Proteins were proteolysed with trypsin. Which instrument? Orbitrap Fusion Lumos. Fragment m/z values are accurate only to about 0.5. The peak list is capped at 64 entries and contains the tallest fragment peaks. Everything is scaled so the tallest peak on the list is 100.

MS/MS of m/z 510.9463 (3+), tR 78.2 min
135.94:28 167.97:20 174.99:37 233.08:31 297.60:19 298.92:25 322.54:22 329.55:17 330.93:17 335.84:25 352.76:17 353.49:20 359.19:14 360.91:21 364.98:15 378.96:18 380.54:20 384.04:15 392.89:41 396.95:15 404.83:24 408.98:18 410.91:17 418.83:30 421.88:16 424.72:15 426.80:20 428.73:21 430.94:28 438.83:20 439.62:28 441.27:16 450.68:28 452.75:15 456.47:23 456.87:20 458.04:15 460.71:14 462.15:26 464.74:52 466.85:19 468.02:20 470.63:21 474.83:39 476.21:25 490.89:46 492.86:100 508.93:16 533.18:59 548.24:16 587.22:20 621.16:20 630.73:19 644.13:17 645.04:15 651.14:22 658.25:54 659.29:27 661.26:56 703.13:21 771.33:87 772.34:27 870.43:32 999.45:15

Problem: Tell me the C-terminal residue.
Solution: Arginine, symbol R.

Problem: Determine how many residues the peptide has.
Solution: A total of 14 residues.

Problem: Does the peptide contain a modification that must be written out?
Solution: None.

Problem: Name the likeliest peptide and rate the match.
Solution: SRETLALVQAASER - 0.99

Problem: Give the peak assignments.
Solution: 174.99 [y1]; 380.54 [y7++]; 426.80 [b8-H2O++]; 462.15 [y4]; 490.89 [b9-H2O++]; 533.18 [y5]; 587.22 [b5]; 644.13 [y12++ or y6-NH3]; 658.25 [b6]; 659.29 [b6 13C]; 661.26 [y6]; 771.33 [b7]; 772.34 [b7 13C]; 870.43 [b8]

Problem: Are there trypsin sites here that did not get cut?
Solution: Count: 1. Location: after R2.

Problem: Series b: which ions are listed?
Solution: b5, b6, b7 and b8.

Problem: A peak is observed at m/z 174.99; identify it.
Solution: It is y1 at m/z 174.99: the last residue (R), charge 1+.

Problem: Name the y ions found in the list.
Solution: y1, y4, y5, y6 and y7.